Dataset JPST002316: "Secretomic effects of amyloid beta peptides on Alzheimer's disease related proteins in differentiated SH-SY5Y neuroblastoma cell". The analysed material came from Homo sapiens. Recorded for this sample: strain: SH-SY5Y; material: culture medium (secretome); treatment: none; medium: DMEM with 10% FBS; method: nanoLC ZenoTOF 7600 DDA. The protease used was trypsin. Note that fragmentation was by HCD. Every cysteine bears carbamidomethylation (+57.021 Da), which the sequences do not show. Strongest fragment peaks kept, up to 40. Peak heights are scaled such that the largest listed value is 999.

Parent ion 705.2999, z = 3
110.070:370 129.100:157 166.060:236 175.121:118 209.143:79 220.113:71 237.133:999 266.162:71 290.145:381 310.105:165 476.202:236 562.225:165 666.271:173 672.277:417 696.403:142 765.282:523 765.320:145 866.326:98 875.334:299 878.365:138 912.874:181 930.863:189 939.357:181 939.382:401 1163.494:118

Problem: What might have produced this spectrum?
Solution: VHKECCHGDLLECADDR, very strong

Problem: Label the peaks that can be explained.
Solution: y1 at 175.121, y2 at 290.145, y6 at 765.282, y7 at 878.365, y10 at 1163.494, y14^2 at 875.334, y15^2 at 939.382, y16^3 at 672.277, b2 at 237.133, b9^2 at 562.225, b15^2 at 912.874, y5-17^2 at 310.105, y14-18^2 at 866.326, y15-17^2 at 930.863, a2 at 209.143, HK internal at 266.162, Imm-H at 110.070